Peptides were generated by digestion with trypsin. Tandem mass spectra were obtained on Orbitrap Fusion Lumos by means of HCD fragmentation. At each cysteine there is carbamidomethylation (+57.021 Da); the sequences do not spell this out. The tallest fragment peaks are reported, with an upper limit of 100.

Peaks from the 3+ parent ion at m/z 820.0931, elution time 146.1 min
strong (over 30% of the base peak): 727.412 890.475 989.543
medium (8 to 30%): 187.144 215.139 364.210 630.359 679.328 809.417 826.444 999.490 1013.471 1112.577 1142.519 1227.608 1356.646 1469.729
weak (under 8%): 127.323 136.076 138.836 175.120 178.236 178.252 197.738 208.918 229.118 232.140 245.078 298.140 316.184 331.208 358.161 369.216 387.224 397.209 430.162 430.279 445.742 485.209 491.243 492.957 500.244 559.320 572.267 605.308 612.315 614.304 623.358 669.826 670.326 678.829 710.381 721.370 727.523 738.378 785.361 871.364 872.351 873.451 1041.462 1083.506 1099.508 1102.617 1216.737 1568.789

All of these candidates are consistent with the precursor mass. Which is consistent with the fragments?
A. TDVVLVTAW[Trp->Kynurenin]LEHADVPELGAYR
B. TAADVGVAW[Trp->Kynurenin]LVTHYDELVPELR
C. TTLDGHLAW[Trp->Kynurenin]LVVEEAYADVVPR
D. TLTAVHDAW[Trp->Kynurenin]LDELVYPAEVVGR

Answer: D

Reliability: 0.90
What each peak is: 136.076 [imm. Y], 175.120 [y1], 187.144 [a2], 215.139 [b2], 229.118 [internal LD], 232.140 [y2], 245.078 [internal DE], 298.140 [internal PAE], 316.184 [b3], 331.208 [y3], 358.161 [internal LDE], 364.210 [y7²⁺], 369.216 [b4-H2O], 387.224 [b4], 397.209 [internal PAEV], 430.279 [y4], 445.742 [y8²⁺], 491.243 [b9-H2O²⁺], 500.244 [b9²⁺], 559.320 [y5], 614.304 [b11²⁺], 623.358 [b6], 630.359 [y6], 669.826 [b12-H2O²⁺], 670.326 [b12-H2O²⁺+i], 678.829 [b12²⁺], 679.328 [b12²⁺+i], 710.381 [y7-NH3], 727.412 [y7], 738.378 [b7], 809.417 [b8], 873.451 [y8-NH3], 890.475 [y8], 989.543 [y9], 999.490 [b9], 1102.617 [y10], 1112.577 [b10], 1227.608 [b11], 1356.646 [b12], 1469.729 [b13], 1568.789 [b14]